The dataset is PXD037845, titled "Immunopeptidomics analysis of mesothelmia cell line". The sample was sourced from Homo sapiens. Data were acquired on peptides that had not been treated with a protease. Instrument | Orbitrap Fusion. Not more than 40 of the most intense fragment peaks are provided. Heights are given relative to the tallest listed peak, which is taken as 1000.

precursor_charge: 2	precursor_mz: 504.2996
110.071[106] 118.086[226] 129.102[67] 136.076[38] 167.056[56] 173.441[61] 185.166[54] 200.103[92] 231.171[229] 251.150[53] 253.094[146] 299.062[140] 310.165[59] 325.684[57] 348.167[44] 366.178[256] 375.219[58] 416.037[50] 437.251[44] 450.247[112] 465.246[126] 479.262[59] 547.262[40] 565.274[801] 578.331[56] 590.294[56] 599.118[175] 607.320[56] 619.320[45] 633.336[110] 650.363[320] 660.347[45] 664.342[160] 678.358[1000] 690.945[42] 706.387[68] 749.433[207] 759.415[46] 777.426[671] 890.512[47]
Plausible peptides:
1. AQIHDLVLV | near certain, 99%
Modifications: none | Molecular formula: C46H78N12O13 | Calculated mass: 1006.5811 Da | Precursor mass error: +3.5 ppm | Share of listed intensity explained: 75% | Species: Homo sapiens | Precursor neutral mass: 1006.585 Da
Peaks accounted for: 678.358: b6; 565.274: b5; 777.426: b7; 650.363: a6; 366.178: int. IHD; 231.171: y2; 118.086: y1; 749.433: a7; 253.094: int. HD; 465.246: int. HDLV; 450.247: b4; 110.071: Imm-H; 200.103: b2; 479.262: int. IHDL; 251.150: int. IH; 890.512: b8; 759.415: b7-H2O; 660.347: b6-H2O; 547.262: b5-H2O